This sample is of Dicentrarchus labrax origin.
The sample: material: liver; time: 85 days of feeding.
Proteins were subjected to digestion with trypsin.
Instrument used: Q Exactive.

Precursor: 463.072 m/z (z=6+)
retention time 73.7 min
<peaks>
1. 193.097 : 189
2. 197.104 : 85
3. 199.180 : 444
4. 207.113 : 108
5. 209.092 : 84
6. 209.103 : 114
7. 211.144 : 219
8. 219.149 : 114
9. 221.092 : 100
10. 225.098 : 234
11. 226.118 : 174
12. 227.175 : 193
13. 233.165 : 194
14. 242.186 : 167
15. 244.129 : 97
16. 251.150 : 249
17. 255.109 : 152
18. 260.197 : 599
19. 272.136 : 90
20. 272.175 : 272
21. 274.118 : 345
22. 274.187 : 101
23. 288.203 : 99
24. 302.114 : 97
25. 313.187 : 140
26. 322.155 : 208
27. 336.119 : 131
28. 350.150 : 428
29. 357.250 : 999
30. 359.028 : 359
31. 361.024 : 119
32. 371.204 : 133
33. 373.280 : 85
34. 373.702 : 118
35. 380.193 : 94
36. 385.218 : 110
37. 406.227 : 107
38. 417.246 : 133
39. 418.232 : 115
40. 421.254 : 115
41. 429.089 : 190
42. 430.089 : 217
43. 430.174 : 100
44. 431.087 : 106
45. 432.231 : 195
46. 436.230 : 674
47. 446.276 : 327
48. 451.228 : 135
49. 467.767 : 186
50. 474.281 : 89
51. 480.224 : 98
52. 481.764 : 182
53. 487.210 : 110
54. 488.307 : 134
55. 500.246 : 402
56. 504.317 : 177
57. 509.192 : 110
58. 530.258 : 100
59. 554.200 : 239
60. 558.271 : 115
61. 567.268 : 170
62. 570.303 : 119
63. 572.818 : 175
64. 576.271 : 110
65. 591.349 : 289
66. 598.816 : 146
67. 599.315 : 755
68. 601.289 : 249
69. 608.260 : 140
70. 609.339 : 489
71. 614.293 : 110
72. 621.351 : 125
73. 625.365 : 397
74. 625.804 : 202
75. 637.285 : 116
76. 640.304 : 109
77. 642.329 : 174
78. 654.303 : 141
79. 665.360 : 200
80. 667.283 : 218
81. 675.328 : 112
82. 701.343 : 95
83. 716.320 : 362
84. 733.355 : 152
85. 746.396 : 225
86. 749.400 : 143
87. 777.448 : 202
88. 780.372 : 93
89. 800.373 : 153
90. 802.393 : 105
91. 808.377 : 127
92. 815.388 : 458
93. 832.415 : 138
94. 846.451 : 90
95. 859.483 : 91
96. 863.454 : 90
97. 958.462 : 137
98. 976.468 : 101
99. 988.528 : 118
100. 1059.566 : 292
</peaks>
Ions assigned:
260.197	y2 +IK
446.276	y3 +W
609.339	y4 +Y
746.396	y5 +H
373.702	y5^2+
859.483	y6 +L
988.528	y7 +E
1059.566	y8 +A
598.816	y9^2+ +H
642.329	y10^2+ +S
242.186	y2-18
Putative peptide: IVDRIDTDKDGYVSHAELHYWIK, probability 90%
Mods: none; Chemical formula: C126H189N33O38; Share of listed intensity explained: 14%; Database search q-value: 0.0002; Protein match: EF-hand domain-containing protein (rcn3, A0A8C4DRV7); Residues: 78-100; Observed mass: 2772.388 Da; Order not fixed by the main ion series: I1-V13, I22-K23